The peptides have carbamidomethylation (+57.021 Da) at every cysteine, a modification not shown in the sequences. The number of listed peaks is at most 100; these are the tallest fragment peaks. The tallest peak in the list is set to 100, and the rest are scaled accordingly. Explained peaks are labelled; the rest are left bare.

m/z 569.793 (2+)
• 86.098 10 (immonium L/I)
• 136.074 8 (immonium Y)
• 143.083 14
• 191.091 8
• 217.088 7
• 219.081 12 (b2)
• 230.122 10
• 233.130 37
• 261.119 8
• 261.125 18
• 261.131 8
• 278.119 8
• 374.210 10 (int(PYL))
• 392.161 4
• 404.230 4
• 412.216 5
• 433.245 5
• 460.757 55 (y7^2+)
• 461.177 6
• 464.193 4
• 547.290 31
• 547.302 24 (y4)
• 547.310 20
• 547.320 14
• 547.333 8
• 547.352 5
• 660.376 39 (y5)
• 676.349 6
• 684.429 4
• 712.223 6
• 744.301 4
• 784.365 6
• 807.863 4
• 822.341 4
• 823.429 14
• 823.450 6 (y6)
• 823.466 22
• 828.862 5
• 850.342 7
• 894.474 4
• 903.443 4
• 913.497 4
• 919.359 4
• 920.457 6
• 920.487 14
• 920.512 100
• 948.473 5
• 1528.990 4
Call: SMPYLPQFR
How sure: almost certain
Could also be: n/a
Precursor neutral mass: 1137.571 Da | Order not fixed by the main ion series: S1-M2, P6-R9

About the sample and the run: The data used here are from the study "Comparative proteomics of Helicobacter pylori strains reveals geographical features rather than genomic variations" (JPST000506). The sample: organism: Helicobacter pylori. The protease here was trypsin.